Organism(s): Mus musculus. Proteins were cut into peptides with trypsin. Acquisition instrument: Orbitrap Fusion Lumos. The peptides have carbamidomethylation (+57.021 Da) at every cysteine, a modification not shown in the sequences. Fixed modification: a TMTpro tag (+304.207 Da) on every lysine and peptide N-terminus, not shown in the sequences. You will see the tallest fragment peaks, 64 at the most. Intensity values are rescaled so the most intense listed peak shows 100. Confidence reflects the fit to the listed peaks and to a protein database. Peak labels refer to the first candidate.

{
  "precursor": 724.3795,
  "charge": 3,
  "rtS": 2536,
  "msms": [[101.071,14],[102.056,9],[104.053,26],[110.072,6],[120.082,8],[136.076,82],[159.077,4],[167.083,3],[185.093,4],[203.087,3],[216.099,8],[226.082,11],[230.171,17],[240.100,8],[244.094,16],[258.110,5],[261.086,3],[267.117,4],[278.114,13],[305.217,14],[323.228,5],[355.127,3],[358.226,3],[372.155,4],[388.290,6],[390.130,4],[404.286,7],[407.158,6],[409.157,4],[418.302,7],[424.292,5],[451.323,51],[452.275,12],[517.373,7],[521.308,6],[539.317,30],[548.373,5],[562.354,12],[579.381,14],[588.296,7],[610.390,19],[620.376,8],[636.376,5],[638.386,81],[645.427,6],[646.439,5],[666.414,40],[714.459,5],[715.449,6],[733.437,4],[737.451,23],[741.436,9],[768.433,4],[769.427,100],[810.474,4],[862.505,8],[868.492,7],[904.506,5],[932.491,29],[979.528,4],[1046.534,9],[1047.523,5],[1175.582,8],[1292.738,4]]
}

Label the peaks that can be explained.
101.071 Q immonium, 102.056 E immonium, 104.053 M immonium, 120.082 F immonium, 136.076 Y immonium, 159.077 internal-AS, 203.087 internal-MA, 216.099 internal-SQ, 226.082 internal-NE-H2O, 240.100 internal-EQ-H2O, 244.094 internal-NE, 258.110 internal-EQ, 278.114 internal-YN, 305.217 whole tag, 372.155 internal-NEQ, 407.158 internal-YNE, 409.157 internal-MYN, 424.292 a1, 451.323 y1, 521.308 b2-H2O, 539.317 b2, 562.354 y2-NH3, 579.381 y2, 610.390 a3, 620.376 b3-H2O, 638.386 b3, 666.414 y3, 737.451 y4, 741.436 a4, 769.427 b4, 868.492 y5, 932.491 b5, 979.528 y6-NH3, 1046.534 b6, 1175.582 b7

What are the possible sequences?
FSVMYNEQMASQK
ID confidence: near certain